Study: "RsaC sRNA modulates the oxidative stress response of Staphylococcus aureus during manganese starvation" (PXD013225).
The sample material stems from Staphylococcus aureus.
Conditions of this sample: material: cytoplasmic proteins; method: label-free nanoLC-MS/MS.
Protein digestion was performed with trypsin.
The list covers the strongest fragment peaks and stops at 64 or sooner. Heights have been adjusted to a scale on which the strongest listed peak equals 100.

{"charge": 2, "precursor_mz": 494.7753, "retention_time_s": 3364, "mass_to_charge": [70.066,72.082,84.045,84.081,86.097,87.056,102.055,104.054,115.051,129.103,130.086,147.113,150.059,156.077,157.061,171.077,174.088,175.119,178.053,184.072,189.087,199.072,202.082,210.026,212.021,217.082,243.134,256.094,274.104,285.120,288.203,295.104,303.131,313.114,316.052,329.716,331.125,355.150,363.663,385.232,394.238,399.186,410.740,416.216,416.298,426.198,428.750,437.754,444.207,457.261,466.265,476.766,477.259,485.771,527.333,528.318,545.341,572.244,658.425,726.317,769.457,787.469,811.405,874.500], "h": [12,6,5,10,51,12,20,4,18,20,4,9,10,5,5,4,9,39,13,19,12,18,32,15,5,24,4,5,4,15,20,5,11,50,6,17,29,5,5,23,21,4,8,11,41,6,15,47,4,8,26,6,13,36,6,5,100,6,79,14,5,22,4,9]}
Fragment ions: E-H2O immonium (84.045); K-NH3 immonium (84.081); L/I immonium (86.097); a2 (87.056); E immonium (102.055); b2 (115.051); a3 (174.088); y1 (175.119); b3-H2O (184.072); internal SE-CO (189.087); internal SE-H2O (199.072); b3 (202.082); internal SE (217.082); internal EI (243.134); internal GSE-H2O (256.094); internal GSE (274.104); y2 (288.203); a4 (303.131); b4-H2O (313.114); y5^2+ (329.716); b4 (331.125); y6-H2O^2+ (385.232); y6^2+ (394.238); a5 (416.216); y3 (416.298); b5-H2O (426.198); y7-H2O^2+ (428.750); y7^2+ (437.754); b5 (444.207); y8-H2O^2+ (457.261); y8^2+ (466.265); p-H2O^2+ (485.771); y4-H2O (527.333); y4-NH3 (528.318); y4 (545.341); y5 (658.425); y6-H2O (769.457); y6 (787.469); y7 (874.500)
Assignment: GGSEIEKLR
Confidence: 0.99
Modifications: none; Calculated monoisotopic mass: 987.5349 Da; Error: +1.2 ppm; Intensity explained: 81%; Protein match: Small ribosomal subunit protein uS3 (rpsC, P66552); Taxon: Staphylococcus aureus